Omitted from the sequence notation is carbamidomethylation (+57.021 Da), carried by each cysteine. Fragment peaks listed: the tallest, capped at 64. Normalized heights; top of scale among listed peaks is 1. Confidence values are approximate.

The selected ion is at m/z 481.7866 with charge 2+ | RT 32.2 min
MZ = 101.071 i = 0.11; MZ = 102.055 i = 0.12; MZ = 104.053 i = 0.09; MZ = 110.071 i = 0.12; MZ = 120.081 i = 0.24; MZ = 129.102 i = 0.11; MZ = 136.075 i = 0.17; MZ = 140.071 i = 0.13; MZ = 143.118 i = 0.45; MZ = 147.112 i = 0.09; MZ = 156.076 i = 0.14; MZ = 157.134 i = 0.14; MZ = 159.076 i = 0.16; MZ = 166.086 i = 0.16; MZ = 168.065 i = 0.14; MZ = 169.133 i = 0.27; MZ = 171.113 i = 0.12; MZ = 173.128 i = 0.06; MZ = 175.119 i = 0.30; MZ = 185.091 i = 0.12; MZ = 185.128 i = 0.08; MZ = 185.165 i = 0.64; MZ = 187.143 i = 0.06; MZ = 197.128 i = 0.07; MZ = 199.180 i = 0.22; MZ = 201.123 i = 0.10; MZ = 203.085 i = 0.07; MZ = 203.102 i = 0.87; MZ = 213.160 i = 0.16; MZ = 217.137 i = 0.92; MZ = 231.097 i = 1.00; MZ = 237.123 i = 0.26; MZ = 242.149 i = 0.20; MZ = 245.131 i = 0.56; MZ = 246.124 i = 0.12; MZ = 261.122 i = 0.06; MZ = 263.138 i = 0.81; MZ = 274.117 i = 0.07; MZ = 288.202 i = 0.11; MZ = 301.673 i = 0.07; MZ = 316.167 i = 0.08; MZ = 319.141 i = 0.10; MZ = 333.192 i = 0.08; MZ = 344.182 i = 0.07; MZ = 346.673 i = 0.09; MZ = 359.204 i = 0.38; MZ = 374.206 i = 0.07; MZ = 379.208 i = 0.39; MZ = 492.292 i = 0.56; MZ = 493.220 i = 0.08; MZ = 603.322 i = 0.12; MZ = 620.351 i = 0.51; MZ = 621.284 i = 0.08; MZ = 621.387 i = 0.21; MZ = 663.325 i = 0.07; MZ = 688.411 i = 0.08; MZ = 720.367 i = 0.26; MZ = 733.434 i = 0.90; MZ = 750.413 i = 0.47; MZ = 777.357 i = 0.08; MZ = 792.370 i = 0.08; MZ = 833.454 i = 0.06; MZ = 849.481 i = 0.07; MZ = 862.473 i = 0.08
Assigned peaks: y1 +R (175.119) | y2 +L (288.202) | y6 (750.413) | y7 +V (849.481) | b2 +LV (213.160) | a2 (185.165) | imm. E (102.055) | imm. Y (136.075)
Interpretation: LVEGYLLR - probable
Chemical formula: C45H75N11O12; Theoretical neutral mass: 961.5597 Da; Precursor error: -1.1 ppm; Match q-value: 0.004; Neutral mass: 961.559 Da
Apparently also in the isolation window: TELQLGFR, 2+, precursor 482.27. Ions: b2 (231.097) | b3 (344.182) | y3 (379.208) | y4 (492.292) | y5 (620.351) | y6 (733.434) | y7 (862.473)

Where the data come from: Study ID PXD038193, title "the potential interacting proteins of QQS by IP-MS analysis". The sample originates from Arabidopsis thaliana. Sample conditions: material: anthers; time: flower stage 12-15; genotype: QQS overexpression (35S:QQS-Flag); extract: anti-FLAG immunoprecipitation. Proteolysis: trypsin. Spectra from LTQ, fragmentation method HCD.